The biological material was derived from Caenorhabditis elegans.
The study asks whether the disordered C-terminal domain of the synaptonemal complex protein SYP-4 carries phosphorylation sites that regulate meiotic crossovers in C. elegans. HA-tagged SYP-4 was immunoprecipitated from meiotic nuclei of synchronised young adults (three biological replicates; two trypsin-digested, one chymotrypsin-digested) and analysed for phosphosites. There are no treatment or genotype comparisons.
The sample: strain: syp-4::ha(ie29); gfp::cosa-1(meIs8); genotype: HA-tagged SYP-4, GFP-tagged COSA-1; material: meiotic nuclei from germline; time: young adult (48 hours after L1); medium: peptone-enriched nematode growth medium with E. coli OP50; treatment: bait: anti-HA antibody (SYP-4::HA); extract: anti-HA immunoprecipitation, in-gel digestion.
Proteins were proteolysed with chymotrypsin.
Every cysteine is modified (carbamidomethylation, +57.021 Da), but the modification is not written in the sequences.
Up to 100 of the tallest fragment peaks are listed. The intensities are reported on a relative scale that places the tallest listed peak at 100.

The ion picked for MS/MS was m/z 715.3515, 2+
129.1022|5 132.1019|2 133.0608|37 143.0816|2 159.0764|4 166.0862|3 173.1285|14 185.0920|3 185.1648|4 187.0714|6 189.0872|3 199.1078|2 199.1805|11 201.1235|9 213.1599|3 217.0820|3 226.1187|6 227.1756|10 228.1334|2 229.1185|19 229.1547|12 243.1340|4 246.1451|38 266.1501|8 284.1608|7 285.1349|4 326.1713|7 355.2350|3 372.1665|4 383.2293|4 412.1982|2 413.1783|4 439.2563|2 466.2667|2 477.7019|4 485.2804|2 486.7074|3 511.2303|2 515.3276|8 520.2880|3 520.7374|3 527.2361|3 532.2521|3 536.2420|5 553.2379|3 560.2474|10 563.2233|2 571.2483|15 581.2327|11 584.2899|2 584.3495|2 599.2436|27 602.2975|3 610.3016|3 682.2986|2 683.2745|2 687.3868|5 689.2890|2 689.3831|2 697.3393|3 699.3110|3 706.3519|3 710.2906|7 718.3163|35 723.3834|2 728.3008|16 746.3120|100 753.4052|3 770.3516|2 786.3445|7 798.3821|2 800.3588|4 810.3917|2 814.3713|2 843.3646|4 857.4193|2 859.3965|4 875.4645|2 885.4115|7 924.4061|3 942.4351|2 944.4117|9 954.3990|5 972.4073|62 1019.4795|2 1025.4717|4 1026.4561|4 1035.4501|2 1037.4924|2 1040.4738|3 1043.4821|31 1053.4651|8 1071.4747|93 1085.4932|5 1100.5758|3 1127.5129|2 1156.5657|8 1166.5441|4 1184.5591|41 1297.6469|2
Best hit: GESTSHFPEVILN
How sure: high
Next best: nothing close
Monoisotopic mass: 1428.6885 Da
Error: -0.0 ppm
Explained intensity: 74%
Source protein: Brix domain-containing protein F44G4.1 (F44G4.1, P54073)
Protein positions: 271-283
Taxon: Caenorhabditis elegans
Stretches of unproven order: G1-E2, S3-H6
Interpreted peaks: y1 133.0608; a2 159.0764; VI-CO internal 185.1648; b2 187.0714; ST internal 189.0872; IL-CO internal 199.1805; VI internal 213.1599; ES internal 217.0820; IL internal 227.1756; y2-H2O 228.1334; y2-NH3 229.1185; y2 246.1451; HF internal 285.1349; PEV internal 326.1713; SHF internal 372.1665; b8-H2O^2+ 413.1783; PEVI internal 439.2563; b9-H2O^2+ 477.7019; b9^2+ 486.7074; HFPE internal 511.2303; b10-H2O^2+ 527.2361; b10^2+ 536.2420; a6 571.2483; b6-H2O 581.2327; b6 599.2436; prec-H2O^2+ 706.3519; a7 718.3163; b7-H2O 728.3008; b7 746.3120; b8 843.3646; a9 944.4117; b9-H2O 954.3990; b9 972.4073; a10 1043.4821; b10-H2O 1053.4651; b10 1071.4747; a11 1156.5657; b11-H2O 1166.5441; b11 1184.5591; b12 1297.6469